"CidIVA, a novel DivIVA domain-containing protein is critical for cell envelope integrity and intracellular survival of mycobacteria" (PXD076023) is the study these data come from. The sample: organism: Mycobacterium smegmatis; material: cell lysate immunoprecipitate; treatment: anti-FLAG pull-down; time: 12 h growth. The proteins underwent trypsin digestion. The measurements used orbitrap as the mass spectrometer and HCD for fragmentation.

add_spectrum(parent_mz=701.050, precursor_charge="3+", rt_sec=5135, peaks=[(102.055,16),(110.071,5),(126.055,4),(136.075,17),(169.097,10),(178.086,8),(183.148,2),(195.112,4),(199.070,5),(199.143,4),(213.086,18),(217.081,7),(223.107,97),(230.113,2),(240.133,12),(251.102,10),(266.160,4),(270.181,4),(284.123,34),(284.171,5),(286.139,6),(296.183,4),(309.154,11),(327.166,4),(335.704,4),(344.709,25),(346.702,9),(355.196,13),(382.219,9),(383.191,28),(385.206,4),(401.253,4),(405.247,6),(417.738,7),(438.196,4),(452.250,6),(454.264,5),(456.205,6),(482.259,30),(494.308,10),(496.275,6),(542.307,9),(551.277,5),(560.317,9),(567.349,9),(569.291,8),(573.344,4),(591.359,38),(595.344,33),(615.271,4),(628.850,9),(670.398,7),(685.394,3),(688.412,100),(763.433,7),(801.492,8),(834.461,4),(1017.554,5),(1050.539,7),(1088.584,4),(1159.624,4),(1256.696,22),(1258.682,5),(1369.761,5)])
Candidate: SYPDAVVLPAASELPPPLHK
Confidence in the match: fairly high
Modified residues: none
Formula: C98H153N23O28
Explained intensity: 79%
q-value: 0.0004
Measured neutral mass: 2100.128 Da
Order not shown by the fragments: S1-Y2, P3-V7, P9-E13, P17-L18, H19-K20
Ion assignments: 688.412 -> y6, 223.107 -> a2, 591.359 -> y5, 284.123 -> int(PDA), 595.344 -> int(PDAVVL), 482.259 -> int(PDAVV), 383.191 -> int(PDAV), 344.709 -> y6++, 1256.696 -> y12, 213.086 -> int(PD), 136.075 -> imm(Y), 102.055 -> imm(E), 240.133 -> int(PAA), 251.102 -> b2, 494.308 -> y4, 169.097 -> int(PA), 628.850 -> y12++, 542.307 -> int(PPPLH), 801.492 -> y7, 569.291 -> int(PAASEL), 217.081 -> int(SE), 456.205 -> int(PAASE), 405.247 -> int(LPPP), 286.139 -> int(DAV), 199.070 -> int(SE-H2O), 284.171 -> y2, 110.071 -> imm(H), 266.160 -> y2-H2O, 385.206 -> int(DAVV), 327.166 -> int(PAAS), 270.181 -> int(AVV), 199.143 -> int(VV), 401.253 -> y7++, 615.271 -> b6-H2O, 296.183 -> y5++, 195.112 -> int(PP), 685.394 -> y13++, 230.113 -> int(AAS)